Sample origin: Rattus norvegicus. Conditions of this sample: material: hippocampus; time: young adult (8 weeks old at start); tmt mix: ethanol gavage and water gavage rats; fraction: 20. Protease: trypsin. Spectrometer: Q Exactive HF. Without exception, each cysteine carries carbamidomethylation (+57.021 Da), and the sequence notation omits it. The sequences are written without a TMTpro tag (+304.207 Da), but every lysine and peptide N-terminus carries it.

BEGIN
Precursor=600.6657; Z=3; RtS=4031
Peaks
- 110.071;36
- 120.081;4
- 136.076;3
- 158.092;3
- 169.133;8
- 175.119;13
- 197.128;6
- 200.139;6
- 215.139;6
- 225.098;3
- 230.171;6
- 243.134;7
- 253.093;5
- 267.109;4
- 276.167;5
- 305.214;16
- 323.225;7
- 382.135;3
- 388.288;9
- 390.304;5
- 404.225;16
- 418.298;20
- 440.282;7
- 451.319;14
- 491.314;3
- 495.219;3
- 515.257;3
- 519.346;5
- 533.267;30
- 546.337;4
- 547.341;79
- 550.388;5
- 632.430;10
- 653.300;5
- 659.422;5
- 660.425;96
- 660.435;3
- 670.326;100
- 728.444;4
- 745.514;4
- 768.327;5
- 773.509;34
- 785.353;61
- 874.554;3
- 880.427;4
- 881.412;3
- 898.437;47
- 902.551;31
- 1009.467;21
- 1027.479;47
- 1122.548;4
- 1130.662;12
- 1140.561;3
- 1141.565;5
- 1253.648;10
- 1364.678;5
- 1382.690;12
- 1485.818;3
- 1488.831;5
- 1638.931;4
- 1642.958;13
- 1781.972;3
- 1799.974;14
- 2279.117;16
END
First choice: LELLELDHEQTR - 99%
Modified residues: only the fixed ones
Chemical formula: C72[13C]7H131N19[15N]2O26
Calculated mass: 1798.9750 Da
Error: +0.2 ppm
Intensity explained: 85%
Cleavages seen: 11 of 11
Precursor neutral mass: 1798.975 Da
Fragment matches: 175.119 (y1), 276.167 (y2), 404.225 (y3), 533.267 (y4), 670.326 (y5), 785.353 (y6), 898.437 (y7), 1027.479 (y8), 1140.561 (y9), 1253.648 (y10), 1382.690 (y11), 418.298 (b1), 547.341 (b2), 660.425 (b3), 773.509 (b4), 902.551 (b5), 1130.662 (b7), 158.092 (y1-NH3), 515.257 (y4-H2O), 653.300 (y5-NH3), 768.327 (y6-NH3), 880.427 (y7-H2O), 881.412 (y7-NH3), 1009.467 (y8-H2O), 1122.548 (y9-H2O), 1364.678 (y11-H2O), 390.304 (a1), 519.346 (a2), 632.430 (a3), 745.514 (a4), 874.554 (a5), 1799.974 (parent), 215.139 (int EL-CO), 225.098 (int DH-CO), 243.134 (int EL), 253.093 (int DH), 267.109 (int HE), 382.135 (int DHE), 495.219 (int ELDH), 110.071 (Imm-H), 305.214 (cleaved tag)